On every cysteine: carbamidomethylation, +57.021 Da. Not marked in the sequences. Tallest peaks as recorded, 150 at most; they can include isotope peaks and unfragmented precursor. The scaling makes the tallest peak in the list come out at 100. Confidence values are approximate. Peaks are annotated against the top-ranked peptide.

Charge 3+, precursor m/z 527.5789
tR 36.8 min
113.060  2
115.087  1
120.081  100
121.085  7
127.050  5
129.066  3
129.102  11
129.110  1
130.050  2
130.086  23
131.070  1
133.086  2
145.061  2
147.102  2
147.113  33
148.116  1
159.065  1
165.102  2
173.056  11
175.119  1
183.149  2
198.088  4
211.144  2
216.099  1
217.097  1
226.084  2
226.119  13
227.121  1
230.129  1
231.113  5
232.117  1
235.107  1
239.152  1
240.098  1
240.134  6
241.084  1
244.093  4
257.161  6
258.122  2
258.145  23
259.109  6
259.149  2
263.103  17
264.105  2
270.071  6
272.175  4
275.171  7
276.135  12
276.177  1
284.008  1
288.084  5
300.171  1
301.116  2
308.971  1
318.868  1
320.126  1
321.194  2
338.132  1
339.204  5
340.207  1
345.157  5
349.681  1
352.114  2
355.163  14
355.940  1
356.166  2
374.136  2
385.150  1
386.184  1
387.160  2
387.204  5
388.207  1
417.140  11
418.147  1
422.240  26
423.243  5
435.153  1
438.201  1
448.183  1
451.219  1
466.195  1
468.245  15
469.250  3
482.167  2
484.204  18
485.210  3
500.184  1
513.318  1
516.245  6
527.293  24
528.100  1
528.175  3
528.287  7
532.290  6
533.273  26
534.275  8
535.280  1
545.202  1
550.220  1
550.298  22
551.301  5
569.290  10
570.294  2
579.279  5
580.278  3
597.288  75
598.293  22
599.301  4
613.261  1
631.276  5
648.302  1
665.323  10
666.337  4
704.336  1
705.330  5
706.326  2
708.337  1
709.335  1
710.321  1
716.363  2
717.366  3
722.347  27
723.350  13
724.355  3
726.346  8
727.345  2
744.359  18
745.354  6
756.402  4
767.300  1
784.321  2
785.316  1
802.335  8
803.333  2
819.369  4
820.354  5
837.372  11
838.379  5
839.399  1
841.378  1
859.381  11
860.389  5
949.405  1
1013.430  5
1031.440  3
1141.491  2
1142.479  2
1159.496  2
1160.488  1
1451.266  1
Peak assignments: 147.113 (y1 +K), 275.171 (y2 +Q), 422.240 (y3 +F), 550.298 (y4 +Q), 665.323 (y5 +N[Deamidated]), 722.347 (y6 +G), 837.372 (y7 +D), 211.144 (b2 +IP), 339.204 (b3 +Q), 468.245 (b4 +E), 597.288 (b5 +E), 744.359 (b6 +F), 859.381 (b7 +D), 1031.440 (b9 +GN[Deamidated]), 1159.496 (b10 +Q), 129.102 (y1-H2O), 130.086 (y1-NH3), 257.161 (y2-H2O), 258.145 (y2-NH3), 532.290 (y4-H2O), 533.273 (y4-NH3), 648.302 (y5-NH3), 705.330 (y6-NH3), 819.369 (y7-H2O), 820.354 (y7-NH3), 484.204 (y8-NH3++), 613.261 (y10-NH3++), 321.194 (b3-H2O), 451.219 (b4-NH3), 579.279 (b5-H2O), 726.346 (b6-H2O), 841.378 (b7-H2O), 1013.430 (b9-H2O), 1141.491 (b10-H2O), 1142.479 (b10-NH3), 183.149 (a2), 569.290 (a5), 716.363 (a6), 145.061 (internal DG-CO), 173.056 (internal DG), 216.099 (internal N[Deamidated]Q-CO), 226.119 (internal PQ), 235.107 (internal FD-CO), 244.093 (internal N[Deamidated]Q), 263.103 (internal FD), 276.135 (internal QF), 288.084 (internal DGN[Deamidated]), 301.116 (internal GN[Deamidated]Q), 320.126 (internal FDG), 355.163 (internal PQE), 435.153 (internal FDGN[Deamidated]), 448.183 (internal GN[Deamidated]QF), 631.276 (internal PQEEF), 120.081 (F immonium), 121.085 (F immonium iso1), 148.116 (y1 iso1), 227.121 (internal PQ iso1), 259.149 (y2-NH3 iso1), 264.105 (internal FD iso1), 340.207 (b3 iso1), 356.166 (internal PQE iso1), 423.243 (y3 iso1), 469.250 (b4 iso1), 534.275 (y4-NH3 iso1), 535.280 (y4-NH3 iso2), 551.301 (y4 iso1), 570.294 (a5 iso1), 580.278 (b5-H2O iso1), 598.293 (b5 iso1), 599.301 (b5 iso2), 723.350 (y6 iso1), 724.355 (y6 iso2), 727.345 (b6-H2O iso1), 838.379 (y7 iso1), 860.389 (b7 iso1)
Rank 1: IPQEEFDGN[Deamidated]QFQK [0.50]; LPQEEFDGN[Deamidated]QFQK [0.50]

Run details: Derived from Homo sapiens. Peptides were generated by digestion with trypsin. Ion dissociation was performed by HCD.